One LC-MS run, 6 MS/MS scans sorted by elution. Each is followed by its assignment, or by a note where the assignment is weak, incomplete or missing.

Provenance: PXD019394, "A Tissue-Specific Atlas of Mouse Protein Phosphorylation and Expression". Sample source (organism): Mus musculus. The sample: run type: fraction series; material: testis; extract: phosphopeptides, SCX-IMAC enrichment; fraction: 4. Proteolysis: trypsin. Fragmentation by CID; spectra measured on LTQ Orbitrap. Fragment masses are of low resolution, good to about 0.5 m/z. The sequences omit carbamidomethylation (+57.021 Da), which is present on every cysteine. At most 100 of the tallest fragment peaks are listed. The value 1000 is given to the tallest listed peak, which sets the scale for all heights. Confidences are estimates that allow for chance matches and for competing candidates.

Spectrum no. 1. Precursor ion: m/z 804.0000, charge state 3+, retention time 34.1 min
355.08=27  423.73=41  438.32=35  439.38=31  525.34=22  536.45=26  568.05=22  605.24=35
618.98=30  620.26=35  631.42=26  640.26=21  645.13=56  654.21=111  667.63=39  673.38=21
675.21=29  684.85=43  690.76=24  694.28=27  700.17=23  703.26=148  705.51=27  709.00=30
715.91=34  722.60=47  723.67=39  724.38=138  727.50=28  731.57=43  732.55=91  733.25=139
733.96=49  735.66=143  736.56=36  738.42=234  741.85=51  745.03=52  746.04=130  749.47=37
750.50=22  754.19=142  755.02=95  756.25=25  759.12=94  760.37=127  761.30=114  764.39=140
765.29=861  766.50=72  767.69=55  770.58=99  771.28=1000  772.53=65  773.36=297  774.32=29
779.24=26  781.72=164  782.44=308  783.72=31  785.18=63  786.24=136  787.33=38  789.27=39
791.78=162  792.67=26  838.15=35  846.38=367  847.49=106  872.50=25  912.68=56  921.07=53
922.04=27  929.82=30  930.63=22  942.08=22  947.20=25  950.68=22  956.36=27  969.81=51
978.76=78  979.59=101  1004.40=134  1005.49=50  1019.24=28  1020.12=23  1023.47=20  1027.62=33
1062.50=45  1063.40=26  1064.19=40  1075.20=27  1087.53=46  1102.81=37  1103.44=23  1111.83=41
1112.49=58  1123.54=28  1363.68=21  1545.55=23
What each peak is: y8 = 846.38 | y10 +GT = 1004.40 | y14++ = 745.03 | b5 = 568.05 | b12++ = 703.26 | b14++ +GT = 782.44 | y17-H3PO4++ = 872.50 | b4-H3PO4 = 355.08 | b11-H3PO4++ = 618.98 | b12-H3PO4++ = 654.21 | b14-H3PO4++ = 733.25 | b14-H2O++ = 773.36 | b15-H3PO4++ = 781.72 | prec-H3PO4+++ = 771.28 | y8 13C = 847.49 | y10 13C = 1005.49
Top candidate: SVS(+79.97)VDS(+79.97)GEQREAGTPSLDSEAK selected as M+1
Posterior probability: 0.75
Competing matches: S(+79.97)VSVDS(+79.97)GEQREAGTPSLDSEAK selected as M+1 0.20
The doubt is over which residue is modified.

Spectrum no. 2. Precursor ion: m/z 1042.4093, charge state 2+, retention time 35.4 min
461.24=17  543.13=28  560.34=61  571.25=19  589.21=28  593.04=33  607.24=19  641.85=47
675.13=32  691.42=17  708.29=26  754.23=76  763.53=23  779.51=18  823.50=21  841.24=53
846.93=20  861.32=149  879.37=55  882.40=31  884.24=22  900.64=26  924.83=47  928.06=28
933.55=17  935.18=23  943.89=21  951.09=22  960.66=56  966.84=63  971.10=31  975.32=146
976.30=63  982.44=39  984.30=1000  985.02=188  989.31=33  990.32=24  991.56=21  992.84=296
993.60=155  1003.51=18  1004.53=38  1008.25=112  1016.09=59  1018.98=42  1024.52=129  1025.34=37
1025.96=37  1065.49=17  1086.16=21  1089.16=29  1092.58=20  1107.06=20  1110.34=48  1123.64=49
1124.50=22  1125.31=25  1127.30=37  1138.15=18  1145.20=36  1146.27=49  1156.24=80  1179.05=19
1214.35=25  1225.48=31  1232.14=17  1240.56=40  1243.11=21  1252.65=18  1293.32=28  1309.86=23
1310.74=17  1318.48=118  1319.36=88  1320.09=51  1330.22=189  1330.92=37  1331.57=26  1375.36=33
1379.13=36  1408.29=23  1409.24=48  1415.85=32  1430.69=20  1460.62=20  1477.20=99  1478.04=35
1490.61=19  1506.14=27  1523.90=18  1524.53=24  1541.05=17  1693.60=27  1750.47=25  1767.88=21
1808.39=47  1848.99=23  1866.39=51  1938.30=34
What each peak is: y5 = 560.34 | y6 +D = 675.13 | y8 +GE = 861.32 | y9 +Q = 989.31 | y12 +SS(+79.97)S = 1330.22 | y13 +F = 1477.20 | y15 +SE = 1693.60 | b6 = 754.23 | b7 +S = 841.24 | b8 +S(+79.97) = 1008.25 | b13 = 1524.53 | y5-NH3 = 543.13 | y11-H2O = 1225.48 | b5-H2O = 589.21 | b10-H3PO4 = 1125.31 | b15-NH3 = 1750.47 | y13 13C = 1478.04
Top candidate: FQDSEFSS(+79.97)SQGEDENVAK
Posterior probability: 0.60
Competing matches: FQDSEFSSS(+79.97)QGEDENVAK 0.35
The doubt is over which residue is modified.

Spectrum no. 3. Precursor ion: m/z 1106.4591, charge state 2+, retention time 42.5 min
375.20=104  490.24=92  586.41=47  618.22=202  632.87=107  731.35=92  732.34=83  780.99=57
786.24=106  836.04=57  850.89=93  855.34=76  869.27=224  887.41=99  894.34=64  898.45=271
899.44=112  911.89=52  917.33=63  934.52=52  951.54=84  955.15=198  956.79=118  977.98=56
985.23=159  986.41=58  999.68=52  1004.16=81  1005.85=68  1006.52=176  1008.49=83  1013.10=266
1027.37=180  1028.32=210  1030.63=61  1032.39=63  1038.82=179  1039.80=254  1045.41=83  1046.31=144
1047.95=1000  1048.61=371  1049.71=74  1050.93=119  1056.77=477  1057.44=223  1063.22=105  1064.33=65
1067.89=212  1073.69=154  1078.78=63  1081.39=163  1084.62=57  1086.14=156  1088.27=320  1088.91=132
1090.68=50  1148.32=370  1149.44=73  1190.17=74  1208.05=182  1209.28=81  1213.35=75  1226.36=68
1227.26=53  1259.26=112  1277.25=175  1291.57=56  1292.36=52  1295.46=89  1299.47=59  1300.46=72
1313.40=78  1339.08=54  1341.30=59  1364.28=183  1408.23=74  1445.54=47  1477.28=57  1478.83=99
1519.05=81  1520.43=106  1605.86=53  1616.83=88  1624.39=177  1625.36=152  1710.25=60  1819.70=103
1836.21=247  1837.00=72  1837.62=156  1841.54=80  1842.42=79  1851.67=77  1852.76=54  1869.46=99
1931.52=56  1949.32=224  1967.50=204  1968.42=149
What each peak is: y3 +MPK = 375.20 | y4 +D = 490.24 | y5 +Q = 618.22 | y6 +L = 731.35 | y8 +SS(+79.97) = 985.23 | y9 +Y = 1148.32 | y10 +E = 1277.25 | y11 +M = 1408.23 | y13 +SE = 1624.39 | b10 = 1063.22 | b11 +Y = 1226.36 | b12 +S = 1313.40 | b17 = 1967.50 | y8-H3PO4 = 887.41 | y10-H2O = 1259.26 | y12-NH3 = 1520.43 | b8-NH3 = 786.24 | b9-NH3 = 917.33 | b10-NH3 = 1046.31 | b12-H2O = 1295.46 | b17-H3PO4 = 1869.46 | prec-H3PO4++ = 1056.77 | y8 13C = 986.41 | b10 13C = 1064.33 | y9 13C = 1149.44 | b11 13C = 1227.26 | y13 13C = 1625.36 | b17 13C = 1968.42
Top candidate: SVASNQSEMEYSS(+79.97)LQDMPK selected as M+1
Posterior probability: 0.95
Competing matches: none

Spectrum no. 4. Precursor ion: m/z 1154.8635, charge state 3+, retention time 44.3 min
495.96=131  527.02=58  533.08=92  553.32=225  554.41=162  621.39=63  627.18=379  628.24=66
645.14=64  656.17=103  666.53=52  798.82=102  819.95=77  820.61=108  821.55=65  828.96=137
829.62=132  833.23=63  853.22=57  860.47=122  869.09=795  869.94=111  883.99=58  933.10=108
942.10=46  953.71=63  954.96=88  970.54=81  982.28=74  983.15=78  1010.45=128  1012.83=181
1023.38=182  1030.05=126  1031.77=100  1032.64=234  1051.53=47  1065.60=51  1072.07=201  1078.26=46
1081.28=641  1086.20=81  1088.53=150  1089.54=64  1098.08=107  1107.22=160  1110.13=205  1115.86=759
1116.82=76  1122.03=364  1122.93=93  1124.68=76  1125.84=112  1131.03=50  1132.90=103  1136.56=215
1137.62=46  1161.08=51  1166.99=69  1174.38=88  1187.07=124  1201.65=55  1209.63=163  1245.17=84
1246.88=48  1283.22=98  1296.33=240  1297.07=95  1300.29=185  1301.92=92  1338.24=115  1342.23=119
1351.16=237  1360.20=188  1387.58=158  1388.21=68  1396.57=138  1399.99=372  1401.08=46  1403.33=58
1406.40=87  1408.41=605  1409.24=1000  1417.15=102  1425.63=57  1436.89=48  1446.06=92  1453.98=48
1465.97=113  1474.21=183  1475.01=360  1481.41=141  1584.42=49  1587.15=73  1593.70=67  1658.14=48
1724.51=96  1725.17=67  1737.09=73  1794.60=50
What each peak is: y5 = 553.32 | y6 +L = 666.53 | y15++ = 869.09 | y17++ +PE = 982.28 | y18++ +T = 1032.64 | y19++ +P = 1081.28 | y21++ +GE = 1174.38 | y22++ +A = 1209.63 | y23++ +A = 1245.17 | y25++ +ET = 1360.20 | y26++ +P = 1408.41 | y27++ +M = 1474.21 | b16++ = 798.82 | b21++ = 1088.53 | y15-H3PO4++ = 819.95 | b6-H2O = 627.18 | prec-H3PO4+++ = 1122.03
Top candidate: EQAGQMPETAAGEPTPEPPRTS(+79.97)S(+79.97)PTSLPPLAR selected as M+2
Posterior probability: 0.35
Competing matches: EQAGQMPETAAGEPTPEPPRTS(+79.97)SPTS(+79.97)LPPLAR selected as M+2 0.20; EQAGQMPETAAGEPTPEPPRTSS(+79.97)PTS(+79.97)LPPLAR selected as M+2 0.15; EQAGQMPETAAGEPTPEPPRT(+79.97)SS(+79.97)PTSLPPLAR selected as M+2 0.05
The doubt is over which residue is modified.

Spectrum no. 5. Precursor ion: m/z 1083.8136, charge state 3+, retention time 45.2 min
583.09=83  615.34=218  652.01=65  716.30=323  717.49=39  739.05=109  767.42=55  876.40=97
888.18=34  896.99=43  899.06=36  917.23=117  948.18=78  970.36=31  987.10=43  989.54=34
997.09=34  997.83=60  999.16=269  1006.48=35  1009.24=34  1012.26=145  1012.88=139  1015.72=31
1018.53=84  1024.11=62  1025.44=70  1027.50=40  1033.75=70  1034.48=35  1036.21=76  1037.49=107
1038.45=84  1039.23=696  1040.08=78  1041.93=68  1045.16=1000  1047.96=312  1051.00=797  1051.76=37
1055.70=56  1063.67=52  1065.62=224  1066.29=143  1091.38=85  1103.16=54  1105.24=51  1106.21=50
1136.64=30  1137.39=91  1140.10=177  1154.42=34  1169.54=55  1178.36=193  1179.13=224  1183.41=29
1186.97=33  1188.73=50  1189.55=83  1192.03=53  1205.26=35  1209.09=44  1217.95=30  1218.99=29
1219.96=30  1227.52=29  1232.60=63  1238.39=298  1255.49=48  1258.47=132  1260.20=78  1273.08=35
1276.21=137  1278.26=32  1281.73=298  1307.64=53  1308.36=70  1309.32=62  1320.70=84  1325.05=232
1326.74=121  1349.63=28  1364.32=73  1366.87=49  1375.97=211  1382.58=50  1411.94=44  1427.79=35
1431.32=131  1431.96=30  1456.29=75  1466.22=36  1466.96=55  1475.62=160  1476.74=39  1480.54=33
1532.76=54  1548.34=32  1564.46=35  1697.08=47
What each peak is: y5 = 615.34 | y6 +T = 716.30 | y7 +C = 876.40 | y8 +L = 989.54 | y17++ = 1047.96 | y19++ +AI = 1140.10 | y20++ +V = 1189.55 | y21++ +P = 1238.39 | y22++ +S = 1281.73 | y23++ +S = 1325.05 | y24++ +T = 1375.97 | y26++ +AE = 1475.62 | b10 = 970.36 | b17++ = 896.99 | y15-H3PO4++ = 899.06 | y17-H3PO4++ = 999.16 | y19-H3PO4++ = 1091.38 | y23-H3PO4++ = 1276.21 | y25-H2O++ = 1431.32 | b12-H2O = 1136.64 | b22-H2O++ or b22-NH3++ = 1178.36 | y24-H3PO4++ or a14 = 1326.74 | prec-H3PO4+++ = 1051.00 | y6 13C = 717.49
Top candidate: QGLAETSSPVAISLRS(+79.97)DGS(+79.97)ENLCTPQQSR selected as M+1
Posterior probability: 0.45
Competing matches: QGLAETSSPVAIS(+79.97)LRSDGS(+79.97)ENLCTPQQSR selected as M+1 0.35; QGLAETSSPVAIS(+79.97)LRS(+79.97)DGSENLCTPQQSR selected as M+1 0.10
The doubt is over which residue is modified.

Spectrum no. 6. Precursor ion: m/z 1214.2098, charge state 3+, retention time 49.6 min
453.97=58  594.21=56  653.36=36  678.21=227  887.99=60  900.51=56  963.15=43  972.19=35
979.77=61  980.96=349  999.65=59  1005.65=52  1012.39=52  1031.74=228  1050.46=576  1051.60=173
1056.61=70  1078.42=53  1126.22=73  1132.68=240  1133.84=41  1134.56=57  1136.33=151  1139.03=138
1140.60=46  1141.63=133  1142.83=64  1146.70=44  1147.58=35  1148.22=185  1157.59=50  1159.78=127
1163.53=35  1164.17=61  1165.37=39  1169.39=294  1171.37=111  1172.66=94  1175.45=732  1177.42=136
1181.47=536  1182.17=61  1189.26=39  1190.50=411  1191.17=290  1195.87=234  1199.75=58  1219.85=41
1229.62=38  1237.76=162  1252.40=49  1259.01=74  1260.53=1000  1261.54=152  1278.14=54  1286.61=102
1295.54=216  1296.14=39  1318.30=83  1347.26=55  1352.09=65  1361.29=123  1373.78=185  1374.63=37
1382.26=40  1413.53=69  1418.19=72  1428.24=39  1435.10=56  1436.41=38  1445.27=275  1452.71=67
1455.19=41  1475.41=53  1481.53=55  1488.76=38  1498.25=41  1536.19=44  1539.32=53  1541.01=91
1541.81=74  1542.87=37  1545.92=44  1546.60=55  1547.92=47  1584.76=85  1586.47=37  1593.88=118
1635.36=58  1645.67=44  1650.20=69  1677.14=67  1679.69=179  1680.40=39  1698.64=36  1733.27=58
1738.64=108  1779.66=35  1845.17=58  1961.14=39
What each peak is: y6 = 678.21 | y10 = 1050.46 | y11 +L = 1163.53 | y12 +P = 1260.53 | y13 +L = 1373.78 | y14 +D = 1488.76 | y19++ = 980.96 | y20++ +T = 1031.74 | y26++ = 1318.30 | y28++ +SS(+79.97) = 1445.27 | y31++ +PSI = 1593.88 | y32++ +S(+79.97) = 1677.14 | b11 = 1189.26 | b16 = 1679.69 | b19++ +PSC = 1012.39 | b25++ = 1295.54 | y29-H3PO4++ = 1452.71 | y31-H2O++ = 1584.76 | b7-H3PO4 = 653.36 | b11-H2O = 1171.37 | b23-H3PO4++ = 1141.63 | b25-H2O++ = 1286.61 | b28-H3PO4++ = 1382.26 | b23++ or y34+++ = 1190.50 | b34-NH3++ or b34-H2O++ = 1738.64 | prec-H3PO4+++ = 1181.47 | y10 13C = 1051.60 | y12 13C = 1261.54 | y13 13C = 1374.63
Top candidate: AKSS(+79.97)PSISS(+79.97)PSSAACTPSCAGDLPLPSSTPTFSVK selected as M+1
Posterior probability: 0.35
Competing matches: AKSS(+79.97)PSIS(+79.97)SPSSAACTPSCAGDLPLPSSTPTFSVK selected as M+1 0.10; AKSSPS(+79.97)ISS(+79.97)PSSAACTPSCAGDLPLPSSTPTFSVK selected as M+1 0.10; AKSSPSIS(+79.97)S(+79.97)PSSAACTPSCAGDLPLPSSTPTFSVK selected as M+1 0.05
The doubt is over which residue is modified.